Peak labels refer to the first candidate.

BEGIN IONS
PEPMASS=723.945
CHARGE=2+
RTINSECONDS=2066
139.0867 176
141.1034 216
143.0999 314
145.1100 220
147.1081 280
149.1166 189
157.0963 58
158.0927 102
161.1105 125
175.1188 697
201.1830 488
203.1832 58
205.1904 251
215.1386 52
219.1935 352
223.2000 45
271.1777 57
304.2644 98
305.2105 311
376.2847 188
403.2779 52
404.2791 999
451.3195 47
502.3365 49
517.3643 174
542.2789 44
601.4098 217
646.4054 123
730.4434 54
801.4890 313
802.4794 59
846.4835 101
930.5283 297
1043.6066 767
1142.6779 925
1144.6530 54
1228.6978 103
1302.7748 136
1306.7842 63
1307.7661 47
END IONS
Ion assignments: 175.1188 y1, 502.3365 y4, 601.4098 y5, 730.4434 y6, 801.4890 y7, 930.5283 y8, 1043.6066 y9, 404.2791 b1, 517.3643 b2, 646.4054 b3, 846.4835 b5, 158.0927 y1-NH3, 271.1777 y2-NH3, 376.2847 a1, 215.1386 internal TL, 305.2105 intact tag
Possible sequences:
1) (+304.21)-VLEAEVTLLR [high, 99%]
PTMs: an iTRAQ 8-plex tag on the N-terminus
Explained intensity: 51%
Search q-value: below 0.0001
Protein match: Neuronal intermediate filament family member 1 (A0A3Q1FXX1)
Location: 123-132
Organism: Acanthochromis polyacanthus
Residues the ladder does not order: T7-L9

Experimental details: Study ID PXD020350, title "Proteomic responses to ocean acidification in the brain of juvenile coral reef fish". Sample organism: Acanthochromis polyacanthus. The sample: material: whole brain; time: juvenile, 5 weeks old; extract: protein, tryptic peptides, SCX fractionated; mixed channels: control and elevated CO2 (short-term, long-term, inter-generational) for sensitive and tolerant parental phenotypes. Digested with trypsin. The mass spectrometer was Q Exactive HF.